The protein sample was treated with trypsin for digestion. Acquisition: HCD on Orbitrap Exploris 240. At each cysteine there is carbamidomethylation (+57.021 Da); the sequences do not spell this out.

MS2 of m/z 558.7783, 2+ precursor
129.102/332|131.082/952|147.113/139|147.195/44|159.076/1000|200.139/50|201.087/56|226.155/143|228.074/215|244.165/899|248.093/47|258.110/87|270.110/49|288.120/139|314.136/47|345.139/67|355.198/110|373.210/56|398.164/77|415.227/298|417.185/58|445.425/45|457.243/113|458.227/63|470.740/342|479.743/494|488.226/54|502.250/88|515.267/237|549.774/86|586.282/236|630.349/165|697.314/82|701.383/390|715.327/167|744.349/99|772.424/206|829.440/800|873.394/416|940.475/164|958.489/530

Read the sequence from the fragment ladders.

With m/z 558.7783 and charge 2+, the precursor has a neutral mass of 1115.542 Da.

y series, reading in from the C-terminus, initial value water plus a proton (19.018):
y1 147.113: +128.095 = K
y2 244.165: +97.052 = P
y3 373.210: +129.045 = E
y4 502.250: +129.040 = E
y5 630.349: +128.099 = K
y6 701.383: +71.034 = A
y7 772.424: +71.041 = A
y8 829.440: +57.016 = G
y9 958.489: +129.049 = E
From the end of the y ladder to the whole peptide (MH+): 158.06 = tentatively A + S, or G + T, order unknown

b ladder from the N-terminus, baseline proton = 1.007:
b2 159.076: +158.069 = tentatively A + S, or G + T, order unknown
b3 288.120: +129.044 = E
b4 345.139: +57.019 = G
b(n) 744.349: +399.210 = unidentified residues
b(n) 873.394: +129.045 = E
Delta (MH+ - H2O - last b): 225.14 = tentatively K + P, order unknown

These singly charged ions give only part of the sequence: <158.069>EGAAKEEPK.

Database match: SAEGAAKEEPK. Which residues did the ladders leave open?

158.069 = SA (calculated 158.069)
Its calculated mass is 1115.546 Da, and the precursor gives 1115.542.

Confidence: 99%
Annotation:
- y1 +K, 147.113
- y2 +P, 244.165
- y3 +E, 373.210
- y4 +E, 502.250
- y5 +K, 630.349
- y6 +A, 701.383
- y7 +A, 772.424
- y8 +G, 829.440
- y8++, 415.227
- y9 +E, 958.489
- y9++, 479.743
- y10++ +A, 515.267
- b2 +SA, 159.076
- b3 +E, 288.120
- b4 +G, 345.139
- b8, 744.349
- b9 +E, 873.394
- y1-H2O, 129.102
- y2-H2O, 226.155
- y3-H2O, 355.198
- y9-H2O, 940.475
- y9-H2O++, 470.740
- b3-H2O, 270.110
- b5-H2O, 398.164
- a2, 131.082
- prec-H2O++, 549.774
- internal AK, 200.139
- internal AE, 201.087
- internal AEG, 258.110
- internal AKEE, 458.227